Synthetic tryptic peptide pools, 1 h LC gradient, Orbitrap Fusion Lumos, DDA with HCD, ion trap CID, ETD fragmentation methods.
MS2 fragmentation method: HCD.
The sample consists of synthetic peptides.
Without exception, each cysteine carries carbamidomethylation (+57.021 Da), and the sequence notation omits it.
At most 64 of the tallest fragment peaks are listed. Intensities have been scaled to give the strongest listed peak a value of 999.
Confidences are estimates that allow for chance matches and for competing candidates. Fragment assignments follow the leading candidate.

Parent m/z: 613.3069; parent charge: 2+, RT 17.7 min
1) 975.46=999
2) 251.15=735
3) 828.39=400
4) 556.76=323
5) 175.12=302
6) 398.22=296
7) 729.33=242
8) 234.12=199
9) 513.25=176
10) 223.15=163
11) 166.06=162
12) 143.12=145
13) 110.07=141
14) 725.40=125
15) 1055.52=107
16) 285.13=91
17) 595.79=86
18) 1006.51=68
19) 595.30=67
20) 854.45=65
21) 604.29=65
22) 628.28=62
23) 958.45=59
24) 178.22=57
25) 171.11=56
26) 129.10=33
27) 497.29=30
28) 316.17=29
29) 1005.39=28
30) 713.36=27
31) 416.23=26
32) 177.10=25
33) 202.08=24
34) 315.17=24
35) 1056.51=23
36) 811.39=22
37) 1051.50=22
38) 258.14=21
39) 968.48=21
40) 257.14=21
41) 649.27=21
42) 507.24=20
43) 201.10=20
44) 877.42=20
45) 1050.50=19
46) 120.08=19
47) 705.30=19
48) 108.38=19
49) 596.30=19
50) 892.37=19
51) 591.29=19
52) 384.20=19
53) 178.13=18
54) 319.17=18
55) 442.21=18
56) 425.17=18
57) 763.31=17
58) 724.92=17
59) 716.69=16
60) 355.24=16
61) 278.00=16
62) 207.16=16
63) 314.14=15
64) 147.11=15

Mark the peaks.
175.12 = y1, 513.25 = y4, 628.28 = y5, 729.33 = y6, 828.39 = y7, 975.46 = y8, 556.76 = y9^2, 251.15 = b2, 398.22 = b3, 497.29 = b4, 713.36 = b6, 1051.50 = b9, 223.15 = a2, 202.08 = int SN, 257.14 = int HF-28, 285.13 = int HF, 384.20 = int HFV, 110.07 = imm. H, 120.08 = imm. F

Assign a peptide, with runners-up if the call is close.
* LHFVTDSNHR [99%]